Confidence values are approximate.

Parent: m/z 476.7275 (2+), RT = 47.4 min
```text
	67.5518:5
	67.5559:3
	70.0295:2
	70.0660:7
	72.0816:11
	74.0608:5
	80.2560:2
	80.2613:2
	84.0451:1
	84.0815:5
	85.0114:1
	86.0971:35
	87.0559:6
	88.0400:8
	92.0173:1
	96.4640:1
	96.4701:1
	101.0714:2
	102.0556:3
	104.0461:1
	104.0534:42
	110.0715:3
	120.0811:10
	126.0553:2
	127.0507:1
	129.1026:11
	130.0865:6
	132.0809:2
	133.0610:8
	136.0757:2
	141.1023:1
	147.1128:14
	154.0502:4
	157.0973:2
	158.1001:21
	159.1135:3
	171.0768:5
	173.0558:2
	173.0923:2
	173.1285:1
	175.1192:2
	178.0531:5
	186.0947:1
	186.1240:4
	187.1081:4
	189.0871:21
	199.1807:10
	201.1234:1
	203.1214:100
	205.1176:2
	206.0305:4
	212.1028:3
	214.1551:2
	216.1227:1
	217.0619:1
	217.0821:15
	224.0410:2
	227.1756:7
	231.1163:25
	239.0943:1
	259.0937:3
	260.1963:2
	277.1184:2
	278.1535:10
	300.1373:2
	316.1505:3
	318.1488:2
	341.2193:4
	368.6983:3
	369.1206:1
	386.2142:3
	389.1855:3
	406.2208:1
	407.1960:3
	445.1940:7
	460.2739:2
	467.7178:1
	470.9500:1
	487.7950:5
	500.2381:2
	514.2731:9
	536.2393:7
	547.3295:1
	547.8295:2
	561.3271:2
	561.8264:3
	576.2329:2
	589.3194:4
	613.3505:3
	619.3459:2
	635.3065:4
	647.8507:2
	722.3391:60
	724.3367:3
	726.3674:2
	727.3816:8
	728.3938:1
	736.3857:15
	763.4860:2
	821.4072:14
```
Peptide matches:
* MVSVEEMK, very high, 99%
Modified residues: none; Calculated mass: 951.4405 Da; Precursor error: -0.1 ppm; Intensity explained: 52%; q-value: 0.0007; Observed mass: 951.440 Da
Fragment annotation:
ion	m/z
immonium V	72.0816
immonium E-H2O	84.0451
immonium K-NH3	84.0815
immonium E	102.0556
immonium M	104.0534
y1-H2O	129.1026
y1-NH3	130.0865
y1	147.1128
int. VS-CO	159.1135
int. VS	187.1081
a2	203.1214
b2	231.1163
int. EE	259.0937
y2	278.1535
b3-H2O	300.1373
int. SVE	316.1505
b3	318.1488
y3-H2O	389.1855
y3	407.1960
int. SVEE	445.1940
precursor-H2O^2	467.7178
y4	536.2393
y5	635.3065
y6	722.3391
y7	821.4072

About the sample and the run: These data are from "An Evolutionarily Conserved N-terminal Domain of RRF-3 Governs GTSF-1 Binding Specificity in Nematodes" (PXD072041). Organisms in this study: Caenorhabditis briggsae and Pristionchus pacificus. Gravid adult lysate immunoprecipitation; short SDS-PAGE run, in-gel trypsin digestion, StageTip desalting; nano-LC C18 94 min gradient on Q Exactive Plus, top 10 data-dependent acquisition, label-free quantification with MaxQuant. The sample: material: whole animals (gravid adults); genotype: wild type; treatment: IgG control (rabbit IgG); time: adult; extract: immunoprecipitation. Enzyme: trypsin. The instrument in this experiment was Q Exactive Plus; ions were fragmented by HCD.